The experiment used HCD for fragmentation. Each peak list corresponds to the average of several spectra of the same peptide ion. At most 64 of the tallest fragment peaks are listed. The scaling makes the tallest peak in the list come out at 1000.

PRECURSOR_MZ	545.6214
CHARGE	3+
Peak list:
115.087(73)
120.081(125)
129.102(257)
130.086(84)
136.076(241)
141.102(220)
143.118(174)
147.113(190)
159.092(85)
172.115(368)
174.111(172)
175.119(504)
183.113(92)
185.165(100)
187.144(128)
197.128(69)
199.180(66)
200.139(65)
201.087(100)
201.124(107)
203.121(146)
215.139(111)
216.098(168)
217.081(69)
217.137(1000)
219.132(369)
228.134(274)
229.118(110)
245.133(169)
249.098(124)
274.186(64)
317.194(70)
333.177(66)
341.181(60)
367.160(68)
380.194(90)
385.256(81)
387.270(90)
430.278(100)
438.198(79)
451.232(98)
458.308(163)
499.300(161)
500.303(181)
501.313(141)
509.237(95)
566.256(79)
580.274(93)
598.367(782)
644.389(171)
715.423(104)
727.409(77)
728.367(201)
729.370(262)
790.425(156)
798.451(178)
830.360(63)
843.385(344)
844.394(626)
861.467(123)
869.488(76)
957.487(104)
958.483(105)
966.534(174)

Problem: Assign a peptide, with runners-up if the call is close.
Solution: ESAPAAAAPAAQ[Deamidated]PALAAR
Posterior probability: 99%

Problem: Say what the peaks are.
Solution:
* 175.119 = y1
* 217.081 = b2
* 317.194 = y3
* 367.160 = b4-18
* 430.278 = y4
* 438.198 = b5-18
* 501.313 = y5
* 509.237 = b6-18
* 580.274 = b7-18
* 598.367 = y6
* 727.409 = y7
* 798.451 = y8
* 869.488 = y9
* 966.534 = y10

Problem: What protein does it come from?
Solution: Dihydrolipoyllysine-residue succinyltransferase component of 2-oxoglutarate dehydrogenase complex (sucB, P0AFG6), residues 157 to 174.

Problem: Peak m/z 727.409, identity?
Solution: The peak at m/z 727.409 is assigned to y7, which represents the last 7 residues (QPALAAR), charge 1+.